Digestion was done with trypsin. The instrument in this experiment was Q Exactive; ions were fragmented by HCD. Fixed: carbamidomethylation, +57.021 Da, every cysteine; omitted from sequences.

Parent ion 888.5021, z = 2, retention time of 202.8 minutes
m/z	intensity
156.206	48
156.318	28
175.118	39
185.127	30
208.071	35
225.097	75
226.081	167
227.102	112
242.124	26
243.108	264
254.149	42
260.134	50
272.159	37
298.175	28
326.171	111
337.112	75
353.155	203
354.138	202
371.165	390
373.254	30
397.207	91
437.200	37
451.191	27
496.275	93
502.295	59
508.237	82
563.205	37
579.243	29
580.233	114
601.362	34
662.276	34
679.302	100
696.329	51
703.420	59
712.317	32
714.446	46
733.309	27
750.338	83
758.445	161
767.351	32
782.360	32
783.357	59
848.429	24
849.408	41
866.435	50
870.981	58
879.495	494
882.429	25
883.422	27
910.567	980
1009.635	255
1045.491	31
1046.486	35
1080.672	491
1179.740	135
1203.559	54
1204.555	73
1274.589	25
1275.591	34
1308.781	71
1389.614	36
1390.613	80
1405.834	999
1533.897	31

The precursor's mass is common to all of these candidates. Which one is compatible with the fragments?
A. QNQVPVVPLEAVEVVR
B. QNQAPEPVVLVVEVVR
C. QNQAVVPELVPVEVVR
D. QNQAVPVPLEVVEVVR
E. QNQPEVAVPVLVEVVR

The answer is E, QNQPEVAVPVLVEVVR.

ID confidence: near certain
Matched peaks: y13 1405.834 | y8 910.567 | precursor-H2O 2+ 879.495 | y10 1080.672 | b3 371.165 | b2 243.108 | y9 1009.635 | b3-H2O 353.155 | b3-NH3 354.138 | b2-NH3 226.081 | y14-H2O 2+ 758.445 | y11 1179.740 | b5-NH3 580.233 | internal PE 227.102 | internal PEV 326.171 | b6-NH3 679.302 | internal PEVAV 496.275 | internal PEVA 397.207 | b7-NH3 750.338 | b2-H2O 225.097 | y12 1308.781 | y4 502.295 | y13 2+ 703.420 | b6 696.329 | b8 866.435 | y6 714.446 | b8-NH3 849.408 | y1 175.118 | y5 601.362 | y14 1533.897 | y3 373.254 | b5-H2O 579.243 | b4-NH3 451.191 | b8-H2O 848.429